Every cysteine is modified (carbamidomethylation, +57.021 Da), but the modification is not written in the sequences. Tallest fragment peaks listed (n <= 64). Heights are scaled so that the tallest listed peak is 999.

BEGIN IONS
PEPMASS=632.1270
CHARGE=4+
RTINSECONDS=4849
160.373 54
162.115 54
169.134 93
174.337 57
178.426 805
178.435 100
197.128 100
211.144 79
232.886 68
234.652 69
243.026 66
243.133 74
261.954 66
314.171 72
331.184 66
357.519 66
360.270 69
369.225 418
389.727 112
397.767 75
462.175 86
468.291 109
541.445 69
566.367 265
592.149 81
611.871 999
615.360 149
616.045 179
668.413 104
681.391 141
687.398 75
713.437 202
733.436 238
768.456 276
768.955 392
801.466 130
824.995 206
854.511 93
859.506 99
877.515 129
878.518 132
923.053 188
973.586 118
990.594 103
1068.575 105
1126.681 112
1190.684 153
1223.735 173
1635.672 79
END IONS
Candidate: EKNVPLPVIAELPPKVSVFVPPR
How sure: probable, 90%
Calculated monoisotopic mass: 2524.4781 Da | Mass error: +0.3 ppm | Explained intensity: 59% | Backbone bonds with an ion: 10 of 22 | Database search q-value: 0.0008 | Source protein: Immunoglobulin heavy constant mu (IGHM, P01871) | Taxon: Homo sapiens | Measured neutral mass: 2524.479 Da | Stretches of unproven order: E1-L6, A10-E11, P13-V16, S17-V18, P21-R23
Assignments: 611.871 = y11(2+) | 369.225 = y3 | 768.955 = y14(2+) iso1 | 768.456 = y14(2+) | 824.995 = y15(2+) | 923.053 = y17(2+) | 1190.684 = b11 | 615.360 = y5 | 681.391 = b6 | 878.518 = b8 iso1 | 801.466 = y7 | 877.515 = b8 | 973.586 = b9-NH3 | 389.727 = b7(2+) | 468.291 = y4 | 668.413 = y12(2+) | 990.594 = b9 | 197.128 = internal VP | 859.506 = b8-H2O | 169.134 = internal VP-CO | 854.511 = b16-NH3(2+) | 211.144 = internal PL | 243.133 = internal EL | 314.171 = internal IAE | 234.652 = y4(2+)

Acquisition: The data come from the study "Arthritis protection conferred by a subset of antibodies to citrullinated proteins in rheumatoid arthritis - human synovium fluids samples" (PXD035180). Sample: Homo sapiens. Proteolysis: trypsin. Spectra were acquired by HCD fragmentation; the instrument was Orbitrap Fusion Lumos.